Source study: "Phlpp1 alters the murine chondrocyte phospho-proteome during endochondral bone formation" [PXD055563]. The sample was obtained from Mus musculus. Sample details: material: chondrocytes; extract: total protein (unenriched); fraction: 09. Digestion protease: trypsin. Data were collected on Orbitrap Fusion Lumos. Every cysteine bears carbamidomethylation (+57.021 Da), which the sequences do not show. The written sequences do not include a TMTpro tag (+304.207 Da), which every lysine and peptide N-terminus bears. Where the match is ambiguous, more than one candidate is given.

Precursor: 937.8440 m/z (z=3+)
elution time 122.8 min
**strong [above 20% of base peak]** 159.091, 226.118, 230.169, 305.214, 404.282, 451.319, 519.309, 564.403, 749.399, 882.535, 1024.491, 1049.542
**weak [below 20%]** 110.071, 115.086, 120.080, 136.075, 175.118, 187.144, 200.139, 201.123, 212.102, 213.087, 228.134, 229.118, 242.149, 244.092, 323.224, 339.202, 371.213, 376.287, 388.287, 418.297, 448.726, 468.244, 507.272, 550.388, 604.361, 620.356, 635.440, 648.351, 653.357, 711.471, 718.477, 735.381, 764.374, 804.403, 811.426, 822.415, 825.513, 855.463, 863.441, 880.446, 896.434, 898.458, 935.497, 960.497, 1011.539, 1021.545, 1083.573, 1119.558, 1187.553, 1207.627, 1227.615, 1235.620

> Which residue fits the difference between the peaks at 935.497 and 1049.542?
Subtraction gives 114.045, which matches the residue mass of asparagine (N) (114.043).

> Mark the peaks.
451.319 -> y1 | 564.403 -> y2 | 711.471 -> y3 | 825.513 -> y4 | 882.535 -> y5 | 404.282 -> b1 | 519.309 -> b2 | 648.351 -> b3 | 735.381 -> b4 | 822.415 -> b5 | 935.497 -> b6 | 1049.542 -> b7 | 1235.620 -> b8 | 804.403 -> b5-H2O | 376.287 -> a1 | 620.356 -> a3 | 1021.545 -> a7 | 1207.627 -> a8 | 200.139 -> int. LN-CO | 201.123 -> int. SL | 226.118 -> int. PQ | 228.134 -> int. LN | 242.149 -> int. QL | 244.092 -> int. EN | 339.202 -> int. PQL | 468.244 -> int. PQLE | 120.080 -> imm F | 159.091 -> imm W | 305.214 -> cleaved tag

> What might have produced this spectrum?
VN[Deamidated]ESSLNWPQLENIGNFIK - almost certain

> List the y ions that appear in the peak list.
y1, y2, y3, y4 and y5.

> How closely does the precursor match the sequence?
Calculated m/z 937.8439 implies an error of +0.1 ppm.